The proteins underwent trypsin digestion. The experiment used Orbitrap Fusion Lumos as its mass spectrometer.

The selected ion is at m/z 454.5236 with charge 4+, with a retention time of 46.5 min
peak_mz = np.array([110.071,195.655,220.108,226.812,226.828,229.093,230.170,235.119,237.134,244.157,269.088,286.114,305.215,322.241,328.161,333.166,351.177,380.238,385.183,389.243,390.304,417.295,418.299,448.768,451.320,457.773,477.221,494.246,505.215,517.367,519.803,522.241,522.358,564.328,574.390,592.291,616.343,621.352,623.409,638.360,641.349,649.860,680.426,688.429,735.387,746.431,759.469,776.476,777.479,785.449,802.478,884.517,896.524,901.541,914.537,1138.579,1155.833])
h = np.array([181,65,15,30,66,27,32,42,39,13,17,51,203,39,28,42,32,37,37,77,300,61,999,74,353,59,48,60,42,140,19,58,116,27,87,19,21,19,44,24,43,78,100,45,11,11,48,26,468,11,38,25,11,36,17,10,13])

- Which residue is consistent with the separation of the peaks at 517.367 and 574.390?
  The peaks are 57.023 apart, matching glycine (G) with residue mass 57.021.

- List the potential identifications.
  [TMTpro]-IVGNNVHPGTAK[TMTpro]
How sure: firm, 99%

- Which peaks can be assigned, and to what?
  Imm-H at 110.07, NN internal at 229.09, HP internal at 235.12, VH internal at 237.13, GNN internal at 286.11, whole tag at 305.22, NNV internal at 328.16, NVH internal at 351.18, y5-H2O 2+ at 380.24, VGNN internal at 385.18, y5 2+ at 389.24, a1 at 390.30, b1 at 418.30, y6-H2O 2+ at 448.77, y1 at 451.32, y6 2+ at 457.77, b2 at 517.37, b7 2+ at 519.80, y2 at 522.36, y8 2+ at 564.33, b3 at 574.39, y9 2+ at 621.35, y3 at 623.41, b10-H2O 2+ at 638.36, y10-NH3 2+ at 641.35, y10 2+ at 649.86, y4 at 680.43, b4 at 688.43, y5-H2O at 759.47, y5 at 777.48, b5-NH3 at 785.45, b5 at 802.48, b6-NH3 at 884.52, y6-H2O at 896.52, b6 at 901.54, y6 at 914.54

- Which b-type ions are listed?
  b1, b2, b3, b4, b5, b6 and b7.

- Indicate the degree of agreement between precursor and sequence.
  Taking 454.5238 as the calculated m/z, the error equals -0.4 ppm.

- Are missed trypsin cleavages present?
  None.

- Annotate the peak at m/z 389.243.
  For m/z 389.243, the assignment is y5 2+: the last 5 residues (PGTAK), charge 2+.